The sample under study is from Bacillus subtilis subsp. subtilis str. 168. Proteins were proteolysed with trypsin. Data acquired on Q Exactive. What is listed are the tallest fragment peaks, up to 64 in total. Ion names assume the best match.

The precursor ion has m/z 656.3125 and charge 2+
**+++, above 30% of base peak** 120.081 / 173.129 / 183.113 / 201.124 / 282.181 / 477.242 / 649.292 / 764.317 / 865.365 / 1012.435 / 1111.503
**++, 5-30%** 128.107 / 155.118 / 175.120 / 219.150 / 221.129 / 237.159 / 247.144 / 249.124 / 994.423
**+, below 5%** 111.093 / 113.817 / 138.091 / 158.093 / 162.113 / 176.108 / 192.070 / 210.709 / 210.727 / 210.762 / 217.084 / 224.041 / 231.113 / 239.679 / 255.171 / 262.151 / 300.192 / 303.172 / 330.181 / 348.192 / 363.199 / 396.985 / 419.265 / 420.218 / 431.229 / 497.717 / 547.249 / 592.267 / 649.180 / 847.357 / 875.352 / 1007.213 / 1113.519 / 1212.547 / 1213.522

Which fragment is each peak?
y1 +R at 175.120, y2 +S at 262.151, y3 +T at 363.199, y4 +G at 420.218, y5 +G at 477.242, y6 +D at 592.267, y7 +G at 649.292, y8 +D at 764.317, y9 +T at 865.365, y10 +F at 1012.435, y11 +V at 1111.503, y12 +T at 1212.547, b2 +VT at 201.124, b3 +V at 300.192, y1-NH3 at 158.093, y9-H2O at 847.357, y10-H2O at 994.423, y10-H2O²⁺ at 497.717, y11-H2O²⁺ at 547.249, b2-H2O at 183.113, b3-H2O at 282.181, a2 at 173.129, TD internal at 217.084, VF-CO internal at 219.150, FT-CO internal at 221.129, FT-H2O internal at 231.113, VF internal at 247.144, FT internal at 249.124, TVF-H2O internal at 330.181, TVF internal at 348.192, imm(F) at 120.081

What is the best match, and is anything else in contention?
VTVFTDGDGGTSR
Reliability: firm
Could also be: none close